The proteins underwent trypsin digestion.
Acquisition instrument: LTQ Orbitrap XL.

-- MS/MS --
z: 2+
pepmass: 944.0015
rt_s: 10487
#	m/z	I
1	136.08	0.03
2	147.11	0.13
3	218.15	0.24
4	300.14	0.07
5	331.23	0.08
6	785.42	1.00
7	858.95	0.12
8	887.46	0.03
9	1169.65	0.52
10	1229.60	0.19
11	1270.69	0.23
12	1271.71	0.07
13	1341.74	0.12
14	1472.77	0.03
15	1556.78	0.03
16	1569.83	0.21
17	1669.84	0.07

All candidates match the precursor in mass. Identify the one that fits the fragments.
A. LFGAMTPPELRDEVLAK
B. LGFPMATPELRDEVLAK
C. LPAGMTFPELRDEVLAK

LGFPMATPELRDEVLAK, option B.

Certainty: very strong
Explained peaks: 147.11 -> y1, 218.15 -> y2, 300.14 -> internal PMA, 331.23 -> y3, 785.42 -> y14^2, 858.95 -> y15^2, 887.46 -> y16^2, 1169.65 -> y10, 1270.69 -> y11, 1341.74 -> y12, 1472.77 -> y13, 1556.78 -> b14, 1569.83 -> y14, 1669.84 -> b15